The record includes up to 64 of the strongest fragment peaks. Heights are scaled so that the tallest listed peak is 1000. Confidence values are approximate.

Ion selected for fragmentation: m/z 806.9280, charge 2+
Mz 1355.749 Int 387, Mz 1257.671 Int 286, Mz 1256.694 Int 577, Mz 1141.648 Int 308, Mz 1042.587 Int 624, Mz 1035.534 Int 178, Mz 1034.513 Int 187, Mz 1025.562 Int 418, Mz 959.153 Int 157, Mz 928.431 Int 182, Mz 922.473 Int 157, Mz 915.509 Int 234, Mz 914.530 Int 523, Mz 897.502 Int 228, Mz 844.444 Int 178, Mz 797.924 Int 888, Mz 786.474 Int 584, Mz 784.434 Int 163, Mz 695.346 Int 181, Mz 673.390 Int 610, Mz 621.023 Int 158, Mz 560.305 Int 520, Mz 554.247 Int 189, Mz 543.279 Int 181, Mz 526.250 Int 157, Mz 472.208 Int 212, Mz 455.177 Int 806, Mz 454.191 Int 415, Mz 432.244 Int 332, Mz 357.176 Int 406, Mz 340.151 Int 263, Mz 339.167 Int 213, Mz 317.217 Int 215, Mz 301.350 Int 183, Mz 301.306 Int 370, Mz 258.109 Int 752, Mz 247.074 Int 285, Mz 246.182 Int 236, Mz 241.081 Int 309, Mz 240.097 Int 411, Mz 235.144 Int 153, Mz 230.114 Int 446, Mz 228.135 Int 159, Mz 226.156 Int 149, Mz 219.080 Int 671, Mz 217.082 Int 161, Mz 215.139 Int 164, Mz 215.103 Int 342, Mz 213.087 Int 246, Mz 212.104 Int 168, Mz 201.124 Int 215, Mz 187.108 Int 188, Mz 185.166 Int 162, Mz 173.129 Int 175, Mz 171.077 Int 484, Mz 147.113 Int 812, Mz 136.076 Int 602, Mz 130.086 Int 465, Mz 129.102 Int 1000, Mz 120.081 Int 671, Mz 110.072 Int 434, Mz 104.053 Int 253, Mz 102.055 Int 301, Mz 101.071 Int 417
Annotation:
a1	101.071
immonium E	102.055
y1-H2O	129.102
y1-NH3	130.086
y1	147.113
int. VD-CO	187.108
int. VD	215.103
int. VQ	228.135
a2	230.114
b2-H2O	240.097
b2-NH3	241.081
y2	246.182
b2	258.109
y3	317.217
b3-H2O	339.167
b3-NH3	340.151
b3	357.176
y4	432.244
b4-H2O	454.191
b4-NH3	455.177
b4	472.208
y5-NH3	543.279
b5-NH3	554.247
y5	560.305
y6	673.390
y7	786.474
precursor-H2O 2+	797.924
y8-NH3	897.502
y8	914.530
b8-H2O	922.473
y9-NH3	1025.562
b9-H2O	1035.534
y9	1042.587
y10	1141.648
y11	1256.694
y12	1355.749
ID: QEVDVQQLIQDAVK
Posterior probability: 99%
Also possible: none close
Mods: none
Formula: C69H117N19O25
Theoretical neutral mass: 1611.8468 Da
Error: -3.3 ppm
Matched intensity: 67%
Order not shown by the fragments: Q1-E2

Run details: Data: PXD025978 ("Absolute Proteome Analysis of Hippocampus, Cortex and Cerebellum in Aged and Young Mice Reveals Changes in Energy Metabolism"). The biological material was derived from Mus musculus. Conditions of this sample: strain: C57BL/10J; extract: SDS lysate, MED FASP LysC and trypsin digest. Protein digestion was performed with trypsin. Fragmentation was carried out by HCD, with Q Exactive HF as the instrument.